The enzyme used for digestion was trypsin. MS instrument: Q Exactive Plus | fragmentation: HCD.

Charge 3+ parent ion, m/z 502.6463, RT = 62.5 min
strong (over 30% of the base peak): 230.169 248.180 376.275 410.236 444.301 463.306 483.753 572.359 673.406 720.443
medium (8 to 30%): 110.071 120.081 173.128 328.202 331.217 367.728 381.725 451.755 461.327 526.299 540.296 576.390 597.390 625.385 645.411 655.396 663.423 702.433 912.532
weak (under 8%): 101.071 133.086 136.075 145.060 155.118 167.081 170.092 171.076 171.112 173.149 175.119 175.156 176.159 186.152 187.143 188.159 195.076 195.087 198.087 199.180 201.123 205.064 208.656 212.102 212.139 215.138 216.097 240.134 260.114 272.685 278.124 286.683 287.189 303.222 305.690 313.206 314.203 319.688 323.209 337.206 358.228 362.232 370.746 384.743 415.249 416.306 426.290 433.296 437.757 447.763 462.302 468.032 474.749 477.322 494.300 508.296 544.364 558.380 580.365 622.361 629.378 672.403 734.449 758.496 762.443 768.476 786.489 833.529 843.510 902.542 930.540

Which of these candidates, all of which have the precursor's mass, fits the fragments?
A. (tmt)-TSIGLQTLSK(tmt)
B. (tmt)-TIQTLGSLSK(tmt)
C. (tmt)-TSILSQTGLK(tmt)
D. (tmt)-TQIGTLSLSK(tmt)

Option B. Matched b and y ions: 5 for A, 13 for B, 2 for C and 9 for D.

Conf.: 99%
Peak assignments:
376.275: y1
463.306: y2
576.390: y3
663.423: y4
720.443: y5
833.529: y6
331.217: b1
444.301: b2
572.359: b3
673.406: b4
786.489: b5
843.510: b6
930.540: b7
558.380: y3-H2O
645.411: y4-H2O
323.209: y4-H2O^2
702.433: y5-H2O
426.290: b2-H2O
655.396: b4-H2O
768.476: b5-H2O
912.532: b7-H2O
303.222: a1
416.306: a2
544.364: a3
758.496: a5
902.542: a7
145.060: int(GS)
171.112: int(LG)
173.128: int(SL-CO)
187.143: int(TL-CO)
201.123: int(SL)
215.138: int(TL)
101.071: imm. Q
230.169: intact tag